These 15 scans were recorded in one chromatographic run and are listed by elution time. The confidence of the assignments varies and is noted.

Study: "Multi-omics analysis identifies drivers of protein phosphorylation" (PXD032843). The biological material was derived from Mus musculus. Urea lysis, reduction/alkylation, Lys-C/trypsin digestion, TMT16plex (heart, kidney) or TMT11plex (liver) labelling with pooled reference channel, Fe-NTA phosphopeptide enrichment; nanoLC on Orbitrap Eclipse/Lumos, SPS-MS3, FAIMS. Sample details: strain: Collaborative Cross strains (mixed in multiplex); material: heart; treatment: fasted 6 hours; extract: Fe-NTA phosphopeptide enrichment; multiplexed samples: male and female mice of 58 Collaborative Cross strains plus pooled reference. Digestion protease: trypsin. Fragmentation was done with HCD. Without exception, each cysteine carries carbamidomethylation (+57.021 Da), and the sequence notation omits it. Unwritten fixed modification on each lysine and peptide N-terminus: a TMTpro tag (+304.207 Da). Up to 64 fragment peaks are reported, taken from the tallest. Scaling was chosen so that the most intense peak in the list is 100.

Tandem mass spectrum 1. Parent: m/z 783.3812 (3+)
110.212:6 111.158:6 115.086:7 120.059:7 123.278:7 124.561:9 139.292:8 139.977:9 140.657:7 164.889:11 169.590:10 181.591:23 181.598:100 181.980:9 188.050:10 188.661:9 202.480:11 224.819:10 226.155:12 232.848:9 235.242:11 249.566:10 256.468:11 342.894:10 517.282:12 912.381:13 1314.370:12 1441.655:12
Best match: unassigned

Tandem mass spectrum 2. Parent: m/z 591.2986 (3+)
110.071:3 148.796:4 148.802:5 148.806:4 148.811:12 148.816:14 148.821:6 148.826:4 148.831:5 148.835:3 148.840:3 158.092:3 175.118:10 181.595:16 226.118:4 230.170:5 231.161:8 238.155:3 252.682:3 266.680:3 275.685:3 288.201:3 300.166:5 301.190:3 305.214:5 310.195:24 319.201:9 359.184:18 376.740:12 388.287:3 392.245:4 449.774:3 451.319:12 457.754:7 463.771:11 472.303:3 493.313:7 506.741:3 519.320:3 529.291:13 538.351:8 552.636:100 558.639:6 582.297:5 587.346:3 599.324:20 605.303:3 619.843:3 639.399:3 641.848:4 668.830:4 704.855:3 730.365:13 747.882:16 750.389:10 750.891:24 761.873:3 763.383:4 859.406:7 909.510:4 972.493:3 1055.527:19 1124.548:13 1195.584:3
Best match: RAST(+79.97)IEMPQQAR
Certainty: low
Other candidates: RAS(+79.97)TIEMPQQAR [low]
Localization is not certain.
Fragment assignments (first sequence): 310.20 (b3^2) | 599.32 (y5) | 1055.53 (y9-98) | 730.37 (y6) | 175.12 (y1) | 231.16 (b1^2) | 859.41 (y7) | 558.64 (precursor-98^3) | 582.30 (y5-17) | 300.17 (y5^2) | 305.21 (intact tag) | 158.09 (y1-17) | 972.49 (y8) | 301.19 (b3-18^2) | 266.68 (b2^2)

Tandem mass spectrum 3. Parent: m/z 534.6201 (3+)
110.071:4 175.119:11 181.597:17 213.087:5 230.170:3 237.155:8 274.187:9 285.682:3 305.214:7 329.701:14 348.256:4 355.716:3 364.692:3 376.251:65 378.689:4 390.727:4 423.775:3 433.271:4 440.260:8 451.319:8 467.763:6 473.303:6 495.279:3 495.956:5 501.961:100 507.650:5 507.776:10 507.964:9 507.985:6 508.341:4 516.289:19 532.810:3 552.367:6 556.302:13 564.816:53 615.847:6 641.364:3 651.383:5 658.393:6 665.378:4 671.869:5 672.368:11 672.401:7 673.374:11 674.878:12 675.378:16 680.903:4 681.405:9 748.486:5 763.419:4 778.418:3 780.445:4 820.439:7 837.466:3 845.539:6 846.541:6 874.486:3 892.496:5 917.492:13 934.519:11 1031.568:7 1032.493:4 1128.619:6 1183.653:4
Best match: APPPGPSRPS(+79.97)VR
Certainty: fairly high
Modified residues: phosphorylation on S10; Theoretical neutral mass: 1600.8411 Da
Fragment assignments: 501.96 (precursor-98^3) | 376.25 (b1) | 564.82 (y11-98^2) | 516.29 (y10-98^2) | 175.12 (y1) | 934.52 (y9-98) | 274.19 (y2) | 440.26 (y4-98) | 1031.57 (y10-98) | 305.21 (intact tag) | 1128.62 (y11-98) | 467.76 (y9-98^2) | 473.30 (b2) | 615.85 (b10-98^2) | 348.26 (a1) | 665.38 (b11-98^2) | 1032.49 (y9) | 390.73 (y7-98^2) | 780.45 (y7-98) | 532.81 (b8^2) | 837.47 (y8-98)

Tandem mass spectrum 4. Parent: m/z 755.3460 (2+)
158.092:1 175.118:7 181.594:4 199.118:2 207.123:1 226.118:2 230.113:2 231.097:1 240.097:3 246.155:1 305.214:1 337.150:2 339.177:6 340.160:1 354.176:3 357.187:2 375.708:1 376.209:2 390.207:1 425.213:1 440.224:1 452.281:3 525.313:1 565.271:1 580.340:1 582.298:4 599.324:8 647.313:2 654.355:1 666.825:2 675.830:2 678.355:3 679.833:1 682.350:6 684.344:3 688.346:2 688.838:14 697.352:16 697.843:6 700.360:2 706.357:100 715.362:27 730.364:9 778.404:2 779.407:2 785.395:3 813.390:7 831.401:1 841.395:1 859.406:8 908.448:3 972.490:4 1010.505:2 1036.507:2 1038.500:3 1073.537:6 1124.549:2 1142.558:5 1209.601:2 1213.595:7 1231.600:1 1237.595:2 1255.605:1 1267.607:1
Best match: no peptide assigned

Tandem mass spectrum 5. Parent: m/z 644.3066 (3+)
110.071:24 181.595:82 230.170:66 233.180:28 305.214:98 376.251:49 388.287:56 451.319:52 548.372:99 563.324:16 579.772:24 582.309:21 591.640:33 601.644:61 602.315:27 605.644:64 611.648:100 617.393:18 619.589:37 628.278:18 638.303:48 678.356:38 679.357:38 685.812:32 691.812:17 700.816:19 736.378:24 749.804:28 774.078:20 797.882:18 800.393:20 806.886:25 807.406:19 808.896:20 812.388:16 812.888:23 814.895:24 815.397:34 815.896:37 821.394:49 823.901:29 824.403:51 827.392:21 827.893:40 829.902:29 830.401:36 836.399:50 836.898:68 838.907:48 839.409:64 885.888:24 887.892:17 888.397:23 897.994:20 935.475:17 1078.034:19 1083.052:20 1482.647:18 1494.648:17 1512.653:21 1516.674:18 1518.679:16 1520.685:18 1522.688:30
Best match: unassigned

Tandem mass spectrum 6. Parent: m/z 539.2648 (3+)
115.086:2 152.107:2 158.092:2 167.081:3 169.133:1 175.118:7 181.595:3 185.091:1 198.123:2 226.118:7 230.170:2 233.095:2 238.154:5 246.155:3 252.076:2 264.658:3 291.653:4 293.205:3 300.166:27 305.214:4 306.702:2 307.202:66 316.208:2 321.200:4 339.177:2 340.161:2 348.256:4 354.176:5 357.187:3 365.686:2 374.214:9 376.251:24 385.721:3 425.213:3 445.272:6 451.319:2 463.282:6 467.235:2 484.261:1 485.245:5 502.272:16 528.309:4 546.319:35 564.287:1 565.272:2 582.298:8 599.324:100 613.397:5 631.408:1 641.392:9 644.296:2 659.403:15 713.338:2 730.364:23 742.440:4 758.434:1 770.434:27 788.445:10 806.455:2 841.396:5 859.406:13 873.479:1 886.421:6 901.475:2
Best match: AST(+79.97)IEMPQQAR
Certainty: fairly high
Other candidates: AS(+79.97)TIEMPQQAR [very low]
Localization is not certain.
Modified residues: phosphorylation on T3; Theoretical neutral mass: 1614.7761 Da
Fragment assignments (first sequence): 599.32 (y5) | 546.32 (b3-98) | 300.17 (y5^2) | 376.25 (b1) | 730.36 (y6) | 502.27 (y4) | 659.40 (b4-98) | 859.41 (y7) | 788.45 (b5-98) | 374.21 (y3) | 582.30 (y5-17) | 226.12 (int. PQ) | 175.12 (y1) | 445.27 (b2-18) | 886.42 (b5) | 463.28 (b2) | 841.40 (y7-18) | 354.18 (int. PQQ) | 485.25 (y4-17) | 291.65 (y5-17^2) | 348.26 (a1) | 305.21 (intact tag) | 357.19 (y3-17) | 246.16 (y2) | 425.21 (int. PQQA) | 365.69 (y6^2) | 158.09 (y1-17) | 644.30 (b3) | 198.12 (int. PQ-28) | 713.34 (y6-17) | 484.26 (y4-18)

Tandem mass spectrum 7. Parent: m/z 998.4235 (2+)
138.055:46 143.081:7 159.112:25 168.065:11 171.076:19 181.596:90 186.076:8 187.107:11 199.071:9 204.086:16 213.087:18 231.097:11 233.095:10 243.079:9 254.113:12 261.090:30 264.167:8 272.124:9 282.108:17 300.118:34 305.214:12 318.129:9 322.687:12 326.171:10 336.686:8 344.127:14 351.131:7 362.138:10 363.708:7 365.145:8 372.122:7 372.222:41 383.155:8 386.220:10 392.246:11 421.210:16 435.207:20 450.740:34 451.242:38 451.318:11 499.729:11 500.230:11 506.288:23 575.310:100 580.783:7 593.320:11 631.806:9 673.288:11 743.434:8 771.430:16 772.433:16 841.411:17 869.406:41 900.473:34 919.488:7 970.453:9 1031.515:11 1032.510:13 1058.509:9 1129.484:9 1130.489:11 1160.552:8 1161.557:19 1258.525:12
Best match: SNS(+79.97)PVEMETSTESVD
Certainty: fairly high
Modified residues: phosphorylation on S3; Theoretical neutral mass: 1994.8352 Da
Fragment assignments: 575.31 (b3-98) | 869.41 (b5) | 300.12 (int. ETS-18) | 900.47 (b6-98) | 506.29 (b2) | 841.41 (a5) | 772.43 (b5-98 13C) | 771.43 (b5-98) | 344.13 (int. MET-18) | 1032.51 (b7-98 13C) | 1258.53 (b8) | 305.21 (intact tag) | 392.25 (b1) | 1130.49 (b7 13C) | 673.29 (b3) | 1031.52 (b7-98) | 362.14 (int. MET) | 326.17 (int. PVE) | 318.13 (int. ETS) | 1129.48 (b7) | 1160.55 (b8-98)

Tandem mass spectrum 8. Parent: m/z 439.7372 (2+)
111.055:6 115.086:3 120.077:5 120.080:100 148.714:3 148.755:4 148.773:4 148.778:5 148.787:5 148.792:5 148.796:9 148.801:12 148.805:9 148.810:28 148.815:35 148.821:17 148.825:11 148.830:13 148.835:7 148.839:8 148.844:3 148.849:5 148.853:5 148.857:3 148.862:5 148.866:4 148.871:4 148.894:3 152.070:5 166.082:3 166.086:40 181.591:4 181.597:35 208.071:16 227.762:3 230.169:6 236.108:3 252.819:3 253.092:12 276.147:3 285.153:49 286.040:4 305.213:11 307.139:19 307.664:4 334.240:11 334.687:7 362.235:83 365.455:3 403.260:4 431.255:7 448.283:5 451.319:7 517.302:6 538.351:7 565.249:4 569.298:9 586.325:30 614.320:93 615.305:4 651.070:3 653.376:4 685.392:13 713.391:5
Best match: unassigned

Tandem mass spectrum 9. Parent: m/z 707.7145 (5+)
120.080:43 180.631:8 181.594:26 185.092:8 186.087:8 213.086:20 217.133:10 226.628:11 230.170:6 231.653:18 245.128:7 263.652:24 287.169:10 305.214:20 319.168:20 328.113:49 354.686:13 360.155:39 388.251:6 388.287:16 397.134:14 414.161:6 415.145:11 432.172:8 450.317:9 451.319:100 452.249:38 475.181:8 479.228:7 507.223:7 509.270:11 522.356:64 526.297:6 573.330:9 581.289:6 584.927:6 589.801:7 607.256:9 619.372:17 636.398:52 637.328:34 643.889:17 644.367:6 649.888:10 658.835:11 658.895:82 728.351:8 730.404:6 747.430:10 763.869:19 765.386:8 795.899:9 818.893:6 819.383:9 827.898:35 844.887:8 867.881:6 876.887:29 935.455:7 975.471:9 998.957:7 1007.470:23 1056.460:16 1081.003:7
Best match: M(+15.99)GQAGS(+79.97)TIS(+79.97)NSHAQPFDFPDDSQNAK
Certainty: very low
Other candidates: M(+15.99)GQAGS(+79.97)TISNS(+79.97)HAQPFDFPDDSQNAK [very low]; M(+15.99)GQAGST(+79.97)IS(+79.97)NSHAQPFDFPDDSQNAK [very low]; M(+15.99)GQAGSTIS(+79.97)NS(+79.97)HAQPFDFPDDSQNAK [very low]
Localization is not certain.
Fragment assignments (first sequence): 451.32 (y1) | 522.36 (y2) | 636.40 (y3) | 328.11 (int. PDD) | 120.08 (imm F) | 360.16 (int. PFD) | 452.25 (b1) | 637.33 (b3) | 876.89 (b14-98^2) | 305.21 (intact tag) | 619.37 (y3-17) | 1056.46 (b17-98^2) | 509.27 (b2) | 415.15 (int. PDDS) | 747.43 (y4-17) | 573.33 (b3-64) | 765.39 (b5) | 475.18 (int. DFPD) | 507.22 (int. PFDF) | 589.80 (y8^2) | 935.46 (b7-98) | 581.29 (y8-17^2) | 644.37 (b4-64)

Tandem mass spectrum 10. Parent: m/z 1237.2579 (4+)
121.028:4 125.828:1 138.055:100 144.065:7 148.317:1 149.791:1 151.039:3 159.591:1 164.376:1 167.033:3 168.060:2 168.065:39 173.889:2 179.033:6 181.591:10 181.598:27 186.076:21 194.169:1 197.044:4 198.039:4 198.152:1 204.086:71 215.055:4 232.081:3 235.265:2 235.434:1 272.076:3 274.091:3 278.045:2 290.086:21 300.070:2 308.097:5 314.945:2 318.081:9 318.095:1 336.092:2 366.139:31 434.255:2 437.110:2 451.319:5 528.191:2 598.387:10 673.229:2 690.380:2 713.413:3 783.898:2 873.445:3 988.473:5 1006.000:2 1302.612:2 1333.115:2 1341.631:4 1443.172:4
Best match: not identified

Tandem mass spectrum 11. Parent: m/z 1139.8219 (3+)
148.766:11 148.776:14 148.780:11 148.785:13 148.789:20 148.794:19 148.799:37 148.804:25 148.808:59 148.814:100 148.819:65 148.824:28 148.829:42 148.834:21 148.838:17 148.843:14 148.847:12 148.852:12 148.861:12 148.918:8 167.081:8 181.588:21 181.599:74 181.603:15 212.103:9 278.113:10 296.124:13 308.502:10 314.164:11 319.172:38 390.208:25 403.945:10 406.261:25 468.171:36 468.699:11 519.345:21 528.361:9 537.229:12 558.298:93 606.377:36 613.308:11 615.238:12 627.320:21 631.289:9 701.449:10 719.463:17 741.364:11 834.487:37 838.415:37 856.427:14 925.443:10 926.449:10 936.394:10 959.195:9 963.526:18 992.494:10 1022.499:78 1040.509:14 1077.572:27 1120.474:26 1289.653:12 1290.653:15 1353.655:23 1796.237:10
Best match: TISIDENM(+15.99)EPS(+79.97)PTGDFYPSPNS(+79.97)PAAGSR
Certainty: fairly high
Other candidates: TISIDENM(+15.99)EPSPT(+79.97)GDFYPSPNS(+79.97)PAAGSR [very low]
Localization is not certain.
Modified residues: oxidation on M8, phosphorylation on S11 and phosphorylation on S22; Theoretical neutral mass: 3416.4482 Da
Fragment assignments (first sequence): 558.30 (y6) | 1022.50 (y11-98) | 319.17 (y3) | 838.42 (y9-98) | 834.49 (b5) | 606.38 (b3) | 1077.57 (b7) | 1120.47 (y11) | 406.26 (b1) | 390.21 (y4) | 1353.66 (b9) | 519.35 (b2) | 627.32 (y7-98) | 963.53 (b6) | 719.46 (b4) | 1290.65 (b9-64 13C) | 1289.65 (b9-64) | 741.36 (y8-98) | 468.70 (y9^2) | 314.16 (y7-98^2) | 926.45 (y10-98 13C) | 925.44 (y10-98) | 936.39 (y9) | 701.45 (b4-18)

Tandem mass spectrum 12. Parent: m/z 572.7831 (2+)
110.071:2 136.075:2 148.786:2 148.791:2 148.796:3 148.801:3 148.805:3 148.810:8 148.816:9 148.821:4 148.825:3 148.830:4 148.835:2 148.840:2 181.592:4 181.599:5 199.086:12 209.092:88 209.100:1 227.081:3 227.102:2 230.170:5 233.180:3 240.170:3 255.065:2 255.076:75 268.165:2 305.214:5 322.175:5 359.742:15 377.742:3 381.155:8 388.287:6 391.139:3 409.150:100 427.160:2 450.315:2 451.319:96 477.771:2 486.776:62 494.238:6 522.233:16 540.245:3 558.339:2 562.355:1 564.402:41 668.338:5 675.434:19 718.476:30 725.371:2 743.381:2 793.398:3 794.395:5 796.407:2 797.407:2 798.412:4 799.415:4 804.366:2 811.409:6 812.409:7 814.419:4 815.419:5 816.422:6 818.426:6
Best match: unknown

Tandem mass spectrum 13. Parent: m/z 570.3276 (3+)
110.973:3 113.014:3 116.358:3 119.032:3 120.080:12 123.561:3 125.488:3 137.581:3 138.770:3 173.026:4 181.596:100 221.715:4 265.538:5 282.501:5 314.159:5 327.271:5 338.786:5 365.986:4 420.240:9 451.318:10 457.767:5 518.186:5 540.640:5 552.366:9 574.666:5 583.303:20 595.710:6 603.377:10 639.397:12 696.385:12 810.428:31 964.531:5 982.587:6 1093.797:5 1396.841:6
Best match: DYINLFSTK
Certainty: fairly high
Modified residues: only the fixed ones; Theoretical neutral mass: 1707.9693 Da
Fragment assignments: 810.43 (b4) | 583.30 (b2) | 639.40 (y3) | 696.39 (b3) | 120.08 (imm F) | 451.32 (y1) | 420.24 (b1) | 552.37 (y2)

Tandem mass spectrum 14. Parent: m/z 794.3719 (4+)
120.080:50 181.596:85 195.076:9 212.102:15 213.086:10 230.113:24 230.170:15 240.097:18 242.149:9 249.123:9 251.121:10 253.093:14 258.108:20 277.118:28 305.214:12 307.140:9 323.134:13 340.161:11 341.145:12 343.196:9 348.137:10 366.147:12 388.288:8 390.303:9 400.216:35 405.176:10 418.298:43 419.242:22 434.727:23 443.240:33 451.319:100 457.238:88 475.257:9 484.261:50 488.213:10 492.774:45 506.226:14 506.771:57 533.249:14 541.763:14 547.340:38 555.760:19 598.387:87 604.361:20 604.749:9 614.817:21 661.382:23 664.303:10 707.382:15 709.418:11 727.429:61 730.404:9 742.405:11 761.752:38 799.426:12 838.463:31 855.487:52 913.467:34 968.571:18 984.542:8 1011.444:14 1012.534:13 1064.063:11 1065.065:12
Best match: IEGGS(+79.97)S(+79.97)NVFSMFEQTQIQEFK
Certainty: high
Modified residues: phosphorylation on S5 and phosphorylation on S6; Theoretical neutral mass: 3173.4679 Da
Fragment assignments: 451.32 (y1) | 598.39 (y2) | 727.43 (y3) | 855.49 (y4) | 120.08 (imm F) | 418.30 (b1) | 547.34 (b2) | 838.46 (y4-17) | 661.38 (b4) | 419.24 (y4-18^2) | 604.36 (b3) | 968.57 (y5) | 506.23 (int. FEQT) | 1011.44 (b7-98) | 366.15 (int. FSM) | 305.21 (intact tag) | 709.42 (y3-18) | 348.14 (int. FSM-18) | 405.18 (int. FEQ) | 730.40 (b5-98) | 343.20 (int. TQI) | 390.30 (a1)

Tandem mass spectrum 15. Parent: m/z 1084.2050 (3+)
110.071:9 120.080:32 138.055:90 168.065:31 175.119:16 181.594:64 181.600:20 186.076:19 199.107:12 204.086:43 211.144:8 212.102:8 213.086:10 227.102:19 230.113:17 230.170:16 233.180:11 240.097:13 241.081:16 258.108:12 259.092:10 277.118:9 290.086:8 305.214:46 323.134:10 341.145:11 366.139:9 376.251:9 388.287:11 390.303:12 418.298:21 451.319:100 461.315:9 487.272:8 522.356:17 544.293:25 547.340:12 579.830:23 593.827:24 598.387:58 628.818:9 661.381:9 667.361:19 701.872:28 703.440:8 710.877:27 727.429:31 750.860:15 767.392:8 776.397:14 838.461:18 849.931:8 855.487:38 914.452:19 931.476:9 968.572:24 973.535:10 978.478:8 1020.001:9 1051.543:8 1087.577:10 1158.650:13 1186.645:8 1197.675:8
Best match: RIEGGSS(+79.97)NVFSMFEQTQIQEFK
Certainty: medium
Other candidates: RIEGGS(+79.97)SNVFSMFEQTQIQEFK [very low]
Localization is not certain.
Fragment assignments (first sequence): 451.32 (y1) | 598.39 (y2) | 305.21 (intact tag) | 855.49 (y4) | 120.08 (imm F) | 727.43 (y3) | 710.88 (b11-98^2) | 544.29 (b8-98^2) | 593.83 (b9-98^2) | 968.57 (y5) | 914.45 (b14-98^2) | 667.36 (b10-98^2) | 838.46 (y4-17) | 230.11 (int. QT) | 750.86 (b11-18^2) | 776.40 (b12-98^2) | 240.10 (int. EQ-18) | 258.11 (int. EQ) | 973.54 (b7-98) | 1087.58 (b8-98) | 461.32 (b1) | 277.12 (int. FE) | 1197.68 (y7) | 212.10 (int. QT-18) | 703.44 (b3) | 849.93 (b13-98^2) | 487.27 (b7-98^2) | 1051.54 (precursor-98^3) | 1186.65 (b9-98) | 978.48 (b15-98^2)